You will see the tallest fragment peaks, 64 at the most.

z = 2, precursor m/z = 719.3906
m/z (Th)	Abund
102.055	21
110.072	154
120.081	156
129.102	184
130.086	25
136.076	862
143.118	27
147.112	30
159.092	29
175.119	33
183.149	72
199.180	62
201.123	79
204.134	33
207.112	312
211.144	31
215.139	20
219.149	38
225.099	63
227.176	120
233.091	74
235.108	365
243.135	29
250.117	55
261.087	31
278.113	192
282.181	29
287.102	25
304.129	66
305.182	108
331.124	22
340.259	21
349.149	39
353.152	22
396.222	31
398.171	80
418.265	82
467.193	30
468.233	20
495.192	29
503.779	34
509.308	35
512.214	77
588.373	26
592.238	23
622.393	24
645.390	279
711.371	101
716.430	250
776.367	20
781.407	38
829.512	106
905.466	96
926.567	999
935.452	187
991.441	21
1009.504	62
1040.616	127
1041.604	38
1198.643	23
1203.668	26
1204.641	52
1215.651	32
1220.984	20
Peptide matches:
* YAYNPLAGGILTGK (firm, 99%)
Mods: none
Error: +0.2 ppm
Matched intensity: 74%
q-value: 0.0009
Source protein: NADP-dependent oxidoreductase domain-containing protein (NEMVEDRAFT_v1g166341, A7S4K0)
Location: 187-200
Precursor neutral mass: 1436.767 Da
Specificity: one end was not made by the enzyme
Peak labels: [(147.11, "y_1"), (204.13, "y_2"), (305.18, "y_3"), (418.27, "y_4"), (588.37, "y_6"), (645.39, "y_7"), (716.43, "y_8"), (829.51, "y_9"), (926.57, "y_10"), (1040.62, "y_11"), (1203.67, "y_12"), (235.11, "b_2"), (398.17, "b_3"), (512.21, "b_4"), (129.10, "y_1-18"), (130.09, "y_1-17"), (495.19, "b_4-17"), (592.24, "b_5-17"), (776.37, "b_7-17"), (207.11, "a_2"), (183.15, "PL-28 internal"), (199.18, "IL-28 internal"), (211.14, "PL internal"), (215.14, "LT internal"), (227.18, "IL internal"), (250.12, "YN-28 internal"), (278.11, "YN internal"), (282.18, "PLA internal"), (349.15, "AYN internal"), (396.22, "NPLA internal"), (509.31, "PLAGGI internal"), (136.08, "imm. Y")]

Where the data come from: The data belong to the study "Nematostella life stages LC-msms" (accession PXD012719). In terms of species, the sample is from Nematostella vectensis. Digestion enzyme: trypsin. Spectra from Q Exactive. Where isotope peaks gave a fragment's charge, it was converted to its singly charged m/z.